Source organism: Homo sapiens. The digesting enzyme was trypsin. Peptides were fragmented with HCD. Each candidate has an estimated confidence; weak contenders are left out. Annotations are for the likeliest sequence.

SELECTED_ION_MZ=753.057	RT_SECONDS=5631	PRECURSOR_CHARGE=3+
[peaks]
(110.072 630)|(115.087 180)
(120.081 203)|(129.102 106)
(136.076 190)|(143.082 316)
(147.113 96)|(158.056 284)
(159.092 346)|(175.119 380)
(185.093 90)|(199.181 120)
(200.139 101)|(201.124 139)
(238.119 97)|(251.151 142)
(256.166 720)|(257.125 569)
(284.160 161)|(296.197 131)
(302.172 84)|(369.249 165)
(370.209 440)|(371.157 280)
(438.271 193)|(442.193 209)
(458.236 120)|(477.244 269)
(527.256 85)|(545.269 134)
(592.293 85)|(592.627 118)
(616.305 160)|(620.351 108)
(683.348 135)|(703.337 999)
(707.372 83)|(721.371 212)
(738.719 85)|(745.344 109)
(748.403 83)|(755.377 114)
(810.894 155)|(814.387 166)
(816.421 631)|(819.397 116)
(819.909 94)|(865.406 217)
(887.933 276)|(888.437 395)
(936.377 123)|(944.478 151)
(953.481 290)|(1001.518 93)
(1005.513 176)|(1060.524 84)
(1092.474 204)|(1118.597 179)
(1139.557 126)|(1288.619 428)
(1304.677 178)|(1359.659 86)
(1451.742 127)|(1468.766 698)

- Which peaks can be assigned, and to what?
  y1 = 175.12, y4 = 458.24, y5 = 545.27, y6 = 616.31, y7 = 703.34, y8 = 816.42, y9 = 953.48, y9++ = 477.24, y10 = 1139.56, y14++ = 755.38, y16++ = 887.93, y17++ = 944.48, b1 = 158.06, b2 = 257.13, b3 = 370.21, b5 = 620.35, b9 = 1005.51, b10 = 1118.60, b11 = 1304.68, b12++ = 721.37, y5-H2O = 527.26, y15-NH3++ = 810.89, int(SP) = 185.09, int(IS) = 201.12, int(LH) = 251.15, int(SPAD) = 371.16, imm. H = 110.07, imm. W = 159.09, y16++ 13C = 888.44

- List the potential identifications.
  1. (carb)-NVLLHQAGEIWHISASPADR, probability 99%